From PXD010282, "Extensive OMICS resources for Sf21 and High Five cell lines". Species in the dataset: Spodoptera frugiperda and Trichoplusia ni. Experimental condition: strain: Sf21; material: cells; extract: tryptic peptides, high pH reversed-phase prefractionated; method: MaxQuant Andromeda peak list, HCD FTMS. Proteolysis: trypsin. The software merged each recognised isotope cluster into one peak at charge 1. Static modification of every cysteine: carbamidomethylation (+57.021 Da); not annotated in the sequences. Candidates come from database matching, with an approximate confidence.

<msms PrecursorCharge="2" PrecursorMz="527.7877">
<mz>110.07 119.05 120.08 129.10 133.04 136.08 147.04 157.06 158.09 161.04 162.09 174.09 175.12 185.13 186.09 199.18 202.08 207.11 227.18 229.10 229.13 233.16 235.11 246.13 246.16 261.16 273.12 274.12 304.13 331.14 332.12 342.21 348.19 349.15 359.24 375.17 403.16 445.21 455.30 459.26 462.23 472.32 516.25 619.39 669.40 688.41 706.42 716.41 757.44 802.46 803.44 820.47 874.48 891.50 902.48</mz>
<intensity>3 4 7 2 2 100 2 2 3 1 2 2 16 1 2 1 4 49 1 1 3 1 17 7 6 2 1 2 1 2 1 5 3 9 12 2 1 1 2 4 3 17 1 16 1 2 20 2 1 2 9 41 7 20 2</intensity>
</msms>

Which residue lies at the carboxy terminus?
Arginine [R].

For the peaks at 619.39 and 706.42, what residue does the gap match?
The peaks are 87.03 apart, matching serine (S) with residue mass 87.03.

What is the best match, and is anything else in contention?
1. YANSFILAR, 99%

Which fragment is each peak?
120.08	imm(F)
136.08	imm(Y)
158.09	y1-17
174.09	int. NS-28
175.12	y1
185.13	int. LA
186.09	int. AN
199.18	int. IL-28
202.08	int. NS
207.11	a2
227.18	int. IL
229.13	y2-17
233.16	int. FI-28
235.11	b2
246.16	y2
261.16	int. FI
273.12	int. ANS
331.14	b3-18
332.12	b3-17
342.21	y3-17
348.19	int. SFI
349.15	b3
359.24	y3
455.30	y4-17
462.23	int. NSFI
472.32	y4
619.39	y5
688.41	y6-18
706.42	y6
802.46	y7-18
803.44	y7-17
820.47	y7
874.48	y8-17
891.50	y8

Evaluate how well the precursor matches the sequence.
With a calculated m/z of 527.7876, the error comes to +0.1 ppm.

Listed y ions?
y1, y2, y3, y4, y5, y6, y7 and y8.